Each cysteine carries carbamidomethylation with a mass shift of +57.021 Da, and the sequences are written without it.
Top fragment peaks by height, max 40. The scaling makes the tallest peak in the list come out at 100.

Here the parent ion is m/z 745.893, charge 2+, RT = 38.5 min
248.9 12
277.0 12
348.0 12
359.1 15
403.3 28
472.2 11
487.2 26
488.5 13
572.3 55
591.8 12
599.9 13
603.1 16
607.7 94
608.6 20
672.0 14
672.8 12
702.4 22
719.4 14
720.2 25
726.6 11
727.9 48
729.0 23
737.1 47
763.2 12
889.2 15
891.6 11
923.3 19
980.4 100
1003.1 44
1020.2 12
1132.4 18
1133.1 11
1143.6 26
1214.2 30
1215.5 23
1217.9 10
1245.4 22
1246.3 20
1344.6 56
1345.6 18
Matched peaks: 248.9 = a2, 277.0 = b2, 348.0 = b3, 359.1 = y3, 472.2 = y4, 572.3 = y9++, 607.7 = y10++, 672.8 = b11++ or y11++, 720.2 = y6-NH3, 923.3 = y7, 980.4 = y8, 1132.4 = b9, 1143.6 = y9, 1214.2 = y10, 1245.4 = b10, 1246.3 = b10 isotope, 1344.6 = b11, 1345.6 = b11 isotope
Call: FEAYGWQHILVK
Match confidence: 98%
Modifications: none
Chemical formula: C73H103N17O17
Calculated mass: 1489.7718 Da
Share of listed intensity explained: 55%
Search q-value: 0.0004
Order not shown by the fragments: F1-E2, W6-H8

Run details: Sample from Trichococcus patagoniensis. Recorded for this sample: strain: DSM 18806T; material: cells; treatment: growth at 30 °C; extract: French press lysate, in-gel tryptic digest; fraction: gel slice a. Digestion enzyme: trypsin. Data were collected with CID fragmentation on LTQ Orbitrap. Low-resolution MS/MS; allow 0.5 m/z on fragment masses.